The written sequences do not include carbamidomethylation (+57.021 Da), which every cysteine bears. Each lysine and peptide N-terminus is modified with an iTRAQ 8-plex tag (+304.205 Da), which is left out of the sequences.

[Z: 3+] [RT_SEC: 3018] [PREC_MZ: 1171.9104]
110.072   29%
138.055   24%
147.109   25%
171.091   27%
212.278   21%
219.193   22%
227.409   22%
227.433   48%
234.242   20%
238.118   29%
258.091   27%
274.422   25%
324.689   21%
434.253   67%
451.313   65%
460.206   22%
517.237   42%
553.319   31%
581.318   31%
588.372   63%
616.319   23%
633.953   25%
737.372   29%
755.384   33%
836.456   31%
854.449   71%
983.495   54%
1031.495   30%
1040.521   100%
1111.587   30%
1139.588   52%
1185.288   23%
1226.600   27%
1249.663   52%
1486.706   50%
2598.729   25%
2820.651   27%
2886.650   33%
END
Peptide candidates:
- EFSSVEGVSMEPGTFNVYPCYQLHK (99%)
Calculated monoisotopic mass: 3512.7206 Da | Mass error: -3.2 ppm | Precursor neutral mass: 3512.709 Da | Order taken from the database: M10-E11, P12-Y18, P19-L23
Fragment annotation: 110.072: immonium H, 258.091: int(PC), 434.253: b1, 451.313: y1, 517.237: int(PGTFN), 553.319: a2, 581.318: b2, 588.372: y2, 737.372: b4-H2O, 755.384: b4, 836.456: b5-H2O, 854.449: b5, 983.495: b6, 1040.521: b7, 1111.587: a8, 1139.588: b8, 1226.600: b9, 1249.663: y7, 1486.706: b11

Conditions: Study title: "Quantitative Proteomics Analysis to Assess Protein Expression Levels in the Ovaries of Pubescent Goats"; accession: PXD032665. Organism of origin: Capra hircus. Sample conditions: strain: Anhui white goat; material: ovary; itraq mix: prepubertal and pubertal ovaries. Protein digestion was performed with trypsin. Data were collected on Q Exactive HF.